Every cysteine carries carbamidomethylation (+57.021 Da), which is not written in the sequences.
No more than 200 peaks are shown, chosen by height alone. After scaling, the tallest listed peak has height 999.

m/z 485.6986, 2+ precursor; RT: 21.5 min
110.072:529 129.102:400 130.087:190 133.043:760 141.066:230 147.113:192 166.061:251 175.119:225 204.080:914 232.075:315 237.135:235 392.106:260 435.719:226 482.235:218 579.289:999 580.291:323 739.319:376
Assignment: CACPSGYR [99%]
Theoretical neutral mass: 969.3797 Da; Precursor mass error: +3.1 ppm; Share of listed intensity explained: 66%; Bonds covered: 4 of 7; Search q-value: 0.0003
Peak labels:
- a1+, 133.043
- y1+, 175.119
- a2+, 204.080
- b2+, 232.075
- b3+, 392.106
- y4+, 482.235
- y5+, 579.289
- y5+ 13C, 580.291
- y6+, 739.319

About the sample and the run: The sample analysed here came from Equus caballus. Recorded for this sample: material: synovial fluid; extract: ProteoMiner depleted. The digest was prepared with trypsin. The measurements were made on Q Exactive.